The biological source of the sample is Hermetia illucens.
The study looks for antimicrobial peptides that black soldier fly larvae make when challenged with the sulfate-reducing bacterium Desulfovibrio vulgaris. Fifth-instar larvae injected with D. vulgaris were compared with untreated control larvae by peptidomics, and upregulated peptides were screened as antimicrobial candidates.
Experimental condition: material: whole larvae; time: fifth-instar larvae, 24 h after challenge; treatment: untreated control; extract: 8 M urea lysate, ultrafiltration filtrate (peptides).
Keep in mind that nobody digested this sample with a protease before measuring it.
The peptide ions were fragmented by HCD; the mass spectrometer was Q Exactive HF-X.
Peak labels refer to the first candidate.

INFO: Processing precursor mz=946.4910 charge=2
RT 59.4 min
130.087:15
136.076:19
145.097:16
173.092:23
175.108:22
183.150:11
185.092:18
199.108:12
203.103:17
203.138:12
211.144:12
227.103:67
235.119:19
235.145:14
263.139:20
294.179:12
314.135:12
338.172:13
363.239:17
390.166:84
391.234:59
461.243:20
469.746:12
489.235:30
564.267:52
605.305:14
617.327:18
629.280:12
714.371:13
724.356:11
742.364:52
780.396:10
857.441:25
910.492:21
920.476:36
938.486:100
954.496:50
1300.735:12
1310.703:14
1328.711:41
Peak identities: 175.108 y2 | 338.172 y3 | 564.267 y5 | 857.441 y8 | 954.496 y9 | 235.119 b2 | 629.280 b6 | 742.364 b7 | 938.486 b9 | 469.746 b9(2+) | 1328.711 b13 | 724.356 b7-H2O | 920.476 b9-H2O | 1310.703 b13-H2O | 714.371 a7 | 910.492 a9 | 183.150 int(LP-CO) | 199.108 int(PE-CO) | 211.144 int(LP) | 227.103 int(PE) | 235.145 int(YV-CO) | 263.139 int(YV) | 294.179 int(PVP) | 390.166 int(PEY) | 391.234 int(PVPP) | 489.235 int(VPEY) | 605.305 int(PEGAHL) | 617.327 int(PPPVPE) | 136.076 immonium Y
First choice: HPEGAHLPVPPPVPEYVG
Assignment confidence: 90%
Modifications: none
Formula: C89H130N22O24
Calculated monoisotopic mass: 1890.9628 Da
Mass error: +2.4 ppm
Backbone bonds with an ion: 8 of 17
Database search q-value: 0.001
From protein: Pupal cuticle protein Edg-78E (HERILL_LOCUS13156, A0A7R8V1D0)
Protein positions: 92-109